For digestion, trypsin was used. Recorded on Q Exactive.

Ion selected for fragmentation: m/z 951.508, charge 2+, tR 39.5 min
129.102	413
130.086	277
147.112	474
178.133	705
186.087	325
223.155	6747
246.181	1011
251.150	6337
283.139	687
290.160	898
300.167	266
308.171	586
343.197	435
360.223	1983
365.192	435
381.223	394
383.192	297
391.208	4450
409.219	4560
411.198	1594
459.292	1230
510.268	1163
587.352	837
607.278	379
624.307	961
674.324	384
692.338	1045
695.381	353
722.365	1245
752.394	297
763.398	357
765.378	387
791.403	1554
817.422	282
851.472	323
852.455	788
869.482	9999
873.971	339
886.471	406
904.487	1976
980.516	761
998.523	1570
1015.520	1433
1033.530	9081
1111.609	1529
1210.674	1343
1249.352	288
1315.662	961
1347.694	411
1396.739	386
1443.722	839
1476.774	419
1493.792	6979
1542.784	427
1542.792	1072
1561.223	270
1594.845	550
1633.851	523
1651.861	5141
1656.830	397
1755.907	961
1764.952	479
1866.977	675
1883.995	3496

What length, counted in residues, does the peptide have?
A total of 18 residues.

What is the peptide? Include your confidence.
HIGTPGEVLEPGQQVNVK - 0.99

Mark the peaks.
147.112	y1
246.181	y2
360.223	y3
459.292	y4
587.352	y5
869.482	y8
998.523	y9
1111.609	y10
1210.674	y11
1396.739	y13
1493.792	y14
1594.845	y15
1651.861	y16
1764.952	y17
251.150	b2
308.171	b3
409.219	b4
692.338	b7
791.403	b8
904.487	b9
1033.530	b10
1315.662	b13
1443.722	b14
722.365	b14^2
1542.792	b15
1656.830	b16
1755.907	b17
129.102	y1-18
130.086	y1-17
343.197	y3-17
852.455	y8-17
980.516	y9-18
1476.774	y14-17
1633.851	y16-18
817.422	y16-18^2
873.971	y17-18^2
290.160	b3-18
391.208	b4-18
674.324	b7-18
886.471	b9-18
1015.520	b10-18
223.155	a2
381.223	a4
186.087	internal GQ
283.139	internal PGQ
383.192	internal PGEV
411.198	internal PGQQ
510.268	internal PGQQV
624.307	internal PGQQVN

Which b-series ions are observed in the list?
b2, b3, b4, b7, b8, b9, b10, b13, b14, b15, b16 and b17.

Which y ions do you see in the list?
y1, y2, y3, y4, y5, y8, y9, y10, y11, y13, y14, y15, y16 and y17.